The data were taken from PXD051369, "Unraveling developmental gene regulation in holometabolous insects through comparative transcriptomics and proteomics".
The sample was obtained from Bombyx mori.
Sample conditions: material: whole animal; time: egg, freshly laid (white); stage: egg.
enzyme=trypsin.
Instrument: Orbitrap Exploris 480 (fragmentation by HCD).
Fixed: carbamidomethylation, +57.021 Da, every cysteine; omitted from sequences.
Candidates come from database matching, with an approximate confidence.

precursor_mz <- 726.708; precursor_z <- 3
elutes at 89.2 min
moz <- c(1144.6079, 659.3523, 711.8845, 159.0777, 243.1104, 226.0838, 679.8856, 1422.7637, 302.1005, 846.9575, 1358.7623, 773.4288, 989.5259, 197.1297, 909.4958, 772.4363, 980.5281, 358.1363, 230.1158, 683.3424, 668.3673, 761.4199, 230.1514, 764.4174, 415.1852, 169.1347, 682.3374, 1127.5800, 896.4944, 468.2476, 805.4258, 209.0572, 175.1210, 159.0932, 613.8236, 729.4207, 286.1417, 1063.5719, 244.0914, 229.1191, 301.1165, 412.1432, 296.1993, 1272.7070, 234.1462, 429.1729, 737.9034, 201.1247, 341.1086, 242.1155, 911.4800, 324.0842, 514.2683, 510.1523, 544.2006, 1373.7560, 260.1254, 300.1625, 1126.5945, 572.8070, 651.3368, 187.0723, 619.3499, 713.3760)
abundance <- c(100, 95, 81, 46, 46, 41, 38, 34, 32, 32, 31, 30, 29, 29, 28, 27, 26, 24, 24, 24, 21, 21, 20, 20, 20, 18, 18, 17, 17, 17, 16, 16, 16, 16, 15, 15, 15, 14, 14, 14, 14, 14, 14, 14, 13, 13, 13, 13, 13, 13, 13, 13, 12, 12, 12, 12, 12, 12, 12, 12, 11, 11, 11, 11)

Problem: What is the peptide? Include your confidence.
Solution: NQDADIVPVVM[Oxidation]AHLPAGTSAR
Match probability: 99%
Other candidates: none in contention

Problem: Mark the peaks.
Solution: 175.12 y1 | 226.08 b2-NH3 | 230.12 int. AGT | 242.12 int. TSA-H2O | 243.11 b2 | 260.13 int. TSA | 296.20 int. VPV | 302.10 int. DAD | 341.11 b3-NH3 | 358.14 b3 | 415.19 int. DADI | 429.17 b4 | 544.20 b5 | 613.82 y12++ | 651.34 int. PVVM[Oxidation]AH | 659.35 y7 | 679.89 y14-CH4SO++ | 711.88 y14++ | 729.42 y15-CH4SO++ | 761.42 y15++ | 772.44 y8 | 909.50 y9 | 980.53 y10 | 1063.57 y11-CH4SO | 1127.58 y11 | 1358.76 y14-CH4SO | 1422.76 y14

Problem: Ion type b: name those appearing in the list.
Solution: b2, b3, b4 and b5.

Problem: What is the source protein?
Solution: Egg-specific protein (693022, Q17219), residues 429 to 449.

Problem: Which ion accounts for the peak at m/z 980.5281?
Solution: That's y10 at m/z 980.5281, in other words the last 10 residues (AHLPAGTSAR), charge 1+.